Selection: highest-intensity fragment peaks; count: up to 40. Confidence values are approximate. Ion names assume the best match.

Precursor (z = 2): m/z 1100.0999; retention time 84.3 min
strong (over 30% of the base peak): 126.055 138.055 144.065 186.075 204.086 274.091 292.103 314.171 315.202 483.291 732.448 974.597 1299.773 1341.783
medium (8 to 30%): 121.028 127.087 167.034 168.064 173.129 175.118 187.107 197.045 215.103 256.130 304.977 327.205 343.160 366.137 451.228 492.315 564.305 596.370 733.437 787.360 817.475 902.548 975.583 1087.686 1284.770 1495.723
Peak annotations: 315.202 [y3] | 483.291 [y5] | 596.370 [y6] | 974.597 [y10] | 1087.686 [y11] | 1299.773 [y13] | 215.103 [b2] | 314.171 [b3] | 787.360 [b7] | 187.107 [a2] | 343.160 [internal-LDN] | 492.315 [internal-PPALL]
Ranking: {"DVVMLDNLPDLPPALLPAPAK": "90%"}
PTMs: none | Elemental formula: C101H167N23O29S | Calculated mass: 2198.2021 Da | Precursor mass error: -7.6 ppm | Matched intensity: 32% | Taxon: Mus musculus

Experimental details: The biological material was derived from Mus musculus. Protease for the digest: trypsin. The instrument in this experiment was Q Exactive HF; ions were fragmented by HCD.